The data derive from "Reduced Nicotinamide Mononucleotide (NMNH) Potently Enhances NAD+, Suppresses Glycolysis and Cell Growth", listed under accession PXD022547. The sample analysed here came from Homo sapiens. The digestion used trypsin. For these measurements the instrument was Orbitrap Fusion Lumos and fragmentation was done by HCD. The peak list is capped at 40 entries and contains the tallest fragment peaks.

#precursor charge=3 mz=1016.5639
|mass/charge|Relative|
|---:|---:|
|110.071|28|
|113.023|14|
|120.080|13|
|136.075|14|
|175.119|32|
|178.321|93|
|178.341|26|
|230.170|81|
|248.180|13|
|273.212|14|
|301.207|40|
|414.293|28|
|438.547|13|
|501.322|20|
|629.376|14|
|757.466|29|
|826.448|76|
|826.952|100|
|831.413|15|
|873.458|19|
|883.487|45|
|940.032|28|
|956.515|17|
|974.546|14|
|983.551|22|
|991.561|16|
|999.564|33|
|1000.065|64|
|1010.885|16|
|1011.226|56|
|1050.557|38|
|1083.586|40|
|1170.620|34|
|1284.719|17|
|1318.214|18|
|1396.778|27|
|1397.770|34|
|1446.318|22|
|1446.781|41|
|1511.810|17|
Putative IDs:
* (tmt)-ALSYASLDK(tmt)EDLLSPINQNTLQR 0.90
Calculated monoisotopic mass: 3046.6705 Da
Precursor error: -0.2 ppm
Matched intensity: 62%
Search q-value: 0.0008
Protein: Rapamycin-insensitive companion of mTOR (RICTOR, Q6R327)
Taxon: Homo sapiens
Neutral mass: 3046.670 Da
Peak assignments:
b11^2 isotope	826.952
intact tag	230.170
b11^2	826.448
y15^2 isotope	1000.065
p-NH3^3 isotope	1011.226
y9	1083.586
b1	301.207
b8	1050.557
y12 isotope	1397.770
y10	1170.620
y15^2	999.564
y1	175.119
b2	414.293
y12	1396.778
b3	501.322
y7	873.458
y13	1511.810
p-NH3^3	1010.885
b14-NH3^2	974.546
a1	273.212
imm. Y	136.075